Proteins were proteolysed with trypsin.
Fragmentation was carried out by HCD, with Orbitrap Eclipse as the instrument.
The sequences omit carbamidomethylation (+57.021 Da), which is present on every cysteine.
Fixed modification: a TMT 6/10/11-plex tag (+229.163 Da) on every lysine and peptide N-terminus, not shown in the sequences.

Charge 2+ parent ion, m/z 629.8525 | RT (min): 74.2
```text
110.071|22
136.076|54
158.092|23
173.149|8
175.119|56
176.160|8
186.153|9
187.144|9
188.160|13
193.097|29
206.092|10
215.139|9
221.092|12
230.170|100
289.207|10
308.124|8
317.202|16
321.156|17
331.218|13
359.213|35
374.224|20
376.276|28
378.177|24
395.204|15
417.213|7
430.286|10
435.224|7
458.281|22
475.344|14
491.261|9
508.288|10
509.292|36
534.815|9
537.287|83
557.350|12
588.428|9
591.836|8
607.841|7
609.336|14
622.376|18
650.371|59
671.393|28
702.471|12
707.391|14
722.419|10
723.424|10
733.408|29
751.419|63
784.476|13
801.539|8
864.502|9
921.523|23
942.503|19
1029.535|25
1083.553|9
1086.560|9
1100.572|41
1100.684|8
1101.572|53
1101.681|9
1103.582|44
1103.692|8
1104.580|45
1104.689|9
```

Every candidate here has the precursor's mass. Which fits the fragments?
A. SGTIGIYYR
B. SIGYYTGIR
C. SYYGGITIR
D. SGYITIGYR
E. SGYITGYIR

D - SGYITIGYR.

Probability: 99%
Fragment annotation: imm. Y (136.08), y1-NH3 (158.09), y1 (175.12), int(IT-CO) (187.14), int(GY-CO) (193.10), int(IT) (215.14), int(GY) (221.09), whole tag (230.17), a1 (289.21), b1 (317.20), y2-NH3 (321.16), b2 (374.22), y3-NH3 (378.18), y3 (395.20), int(GYIT) (435.22), y4-NH3 (491.26), y4 (508.29), a3 (509.29), b3 (537.29), y5 (609.34), a4 (622.38), b4 (650.37), y6 (722.42), a5 (723.42), b5-H2O (733.41), b5 (751.42), b6 (864.50), b7 (921.52), y8 (942.50)
Apparently also in the isolation window: EVVNIVK, 2+, precursor 629.91. Ions: y1 (376.28), b2 (458.28), y2 (475.34), b3 (557.35), y3 (588.43), b4 (671.39), y4 (702.47), b5 (784.48), y5 (801.54)